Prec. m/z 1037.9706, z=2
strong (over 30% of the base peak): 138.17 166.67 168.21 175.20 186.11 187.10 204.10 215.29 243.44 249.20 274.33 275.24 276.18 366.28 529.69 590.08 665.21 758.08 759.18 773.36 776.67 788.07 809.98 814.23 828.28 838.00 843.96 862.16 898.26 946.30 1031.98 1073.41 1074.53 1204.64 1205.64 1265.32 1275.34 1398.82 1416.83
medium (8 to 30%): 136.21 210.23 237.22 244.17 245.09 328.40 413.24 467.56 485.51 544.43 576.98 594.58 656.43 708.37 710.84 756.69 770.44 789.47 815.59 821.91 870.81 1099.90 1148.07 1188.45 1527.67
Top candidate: LTVDDQQAMTGQMAGDHTR 0.99
Mods: none; Molecular formula: C82H135N27O32S2; Theoretical neutral mass: 2073.9208 Da; Precursor error: +2.8 ppm; Matched intensity: 14%; Precursor neutral mass: 2073.927 Da; Residues the ladder does not order: L1-T2, V3-D5, Q6-A8, T10-M13, A14-D16, H17-T18
Interpreted peaks: [(175.20, "y1"), (215.29, "b2"), (413.24, "y3"), (544.43, "b5"), (656.43, "y6"), (770.44, "y7-NH3"), (1073.41, "y10"), (1204.64, "y11"), (1205.64, "y11 isotope")]

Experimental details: Sample from Homo sapiens. Recorded for this sample: material: cerebrospinal fluid; time: first demyelinating attack. Protease used: trypsin. MS instrument: Orbitrap Fusion. The fragment scans are low resolution (about ±0.5 m/z).